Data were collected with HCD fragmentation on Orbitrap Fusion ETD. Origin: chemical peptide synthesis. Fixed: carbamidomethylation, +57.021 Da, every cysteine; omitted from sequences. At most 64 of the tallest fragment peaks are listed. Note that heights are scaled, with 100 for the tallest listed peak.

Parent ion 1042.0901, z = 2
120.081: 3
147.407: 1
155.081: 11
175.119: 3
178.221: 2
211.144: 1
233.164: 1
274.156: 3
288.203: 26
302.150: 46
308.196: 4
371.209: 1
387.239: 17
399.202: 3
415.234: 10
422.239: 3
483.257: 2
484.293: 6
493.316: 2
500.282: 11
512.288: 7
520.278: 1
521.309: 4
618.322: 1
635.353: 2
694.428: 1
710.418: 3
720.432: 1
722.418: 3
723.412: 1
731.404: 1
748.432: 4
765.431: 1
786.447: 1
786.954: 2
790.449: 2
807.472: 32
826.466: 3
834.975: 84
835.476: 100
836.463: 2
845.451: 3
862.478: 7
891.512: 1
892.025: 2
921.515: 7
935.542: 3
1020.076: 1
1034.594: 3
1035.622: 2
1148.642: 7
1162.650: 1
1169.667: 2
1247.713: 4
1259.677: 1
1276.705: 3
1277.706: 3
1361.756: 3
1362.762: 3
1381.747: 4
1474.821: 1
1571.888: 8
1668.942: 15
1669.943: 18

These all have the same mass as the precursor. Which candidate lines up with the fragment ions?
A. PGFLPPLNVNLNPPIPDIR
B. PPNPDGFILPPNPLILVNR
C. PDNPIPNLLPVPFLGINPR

Answer: A (PGFLPPLNVNLNPPIPDIR). A count of matched b and y ions gives 24 for A, 3 for B and 1 for C.

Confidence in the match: very strong
Ions assigned: immonium F at 120.08; b2 at 155.08; y1 at 175.12; int LP at 211.14; a3 at 274.16; y2 at 288.20; b3 at 302.15; int LPP at 308.20; a4 at 387.24; b4 at 415.23; int PPLN at 422.24; y4-NH3 at 483.26; a5 at 484.29; y4 at 500.28; b5 at 512.29; int PPIPD at 520.28; int PPLNV at 521.31; int PPLNVN at 635.35; a7 at 694.43; y6 at 710.42; b7 at 722.42; b7 13C at 723.41; y14^2 at 786.45; y14^2 13C at 786.95; y7-NH3 at 790.45; y7 at 807.47; y15-NH3^2 at 826.47; y15^2 at 834.98; y15^2 13C at 835.48; b8 at 836.46; y16^2 at 891.51; y16^2 13C at 892.03; y8 at 921.52; b9 at 935.54; y9 at 1034.59; y10 at 1148.64; b11 at 1162.65; y11 at 1247.71; b12-NH3 at 1259.68; b12 at 1276.71; b12 13C at 1277.71; y12 at 1361.76; y12 13C at 1362.76; y14 at 1571.89; y15 at 1668.94; y15 13C at 1669.94